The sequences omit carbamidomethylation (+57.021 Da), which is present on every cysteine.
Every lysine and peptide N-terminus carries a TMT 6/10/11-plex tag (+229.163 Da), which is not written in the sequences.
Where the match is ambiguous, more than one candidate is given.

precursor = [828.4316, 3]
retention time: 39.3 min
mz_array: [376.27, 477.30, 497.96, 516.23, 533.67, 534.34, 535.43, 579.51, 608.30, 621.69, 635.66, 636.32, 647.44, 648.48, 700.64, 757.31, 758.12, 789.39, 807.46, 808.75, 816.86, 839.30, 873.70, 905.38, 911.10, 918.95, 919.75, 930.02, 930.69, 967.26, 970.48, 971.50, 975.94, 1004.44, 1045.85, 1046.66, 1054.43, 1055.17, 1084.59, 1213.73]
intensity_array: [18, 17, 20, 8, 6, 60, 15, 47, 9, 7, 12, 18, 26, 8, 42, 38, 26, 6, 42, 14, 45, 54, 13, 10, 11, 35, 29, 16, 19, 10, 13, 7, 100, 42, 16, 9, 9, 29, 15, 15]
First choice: QLHWAEYIENYCLGTK, 99%
Modified residues: only the fixed ones
Molecular formula: C108[13C]8H173N25[15N]2O31S
Error: +0.4 ppm
Protein match: Fatty acyl-CoA reductase 1 (FAR1, Q8WVX9)
Position in protein: 427-442
Taxon: Homo sapiens
Observed mass: 2482.273 Da
Stretches of unproven order: Q1-H3, W4-E6
Fragment matches: 975.94 -> b13++, 534.34 -> y3+, 839.30 -> b11++, 579.51 -> b7++, 807.46 -> y5+, 1004.44 -> b14++, 700.64 -> b9++, 757.31 -> b10++, 918.95 -> b12++, 647.44 -> y4+, 497.96 -> b6++, 376.27 -> y1+, 636.32 -> b8++, 477.30 -> y2+, 1213.73 -> y8+, 535.43 -> y3+ isotope, 1084.59 -> y7+, 970.48 -> y6+, 1054.43 -> b15++ or y15-H2O++, 608.30 -> b3+, 648.48 -> y4+ isotope, 971.50 -> y6+ isotope, 789.39 -> y5-H2O+

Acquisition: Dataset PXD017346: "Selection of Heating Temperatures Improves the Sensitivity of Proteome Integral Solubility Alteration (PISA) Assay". Organism(s): Homo sapiens. Experimental condition: material: cell line lysate. The digestion used trypsin. Acquisition details: instrument Orbitrap Fusion, fragmentation CID. Fragment tolerance: 0.5 m/z.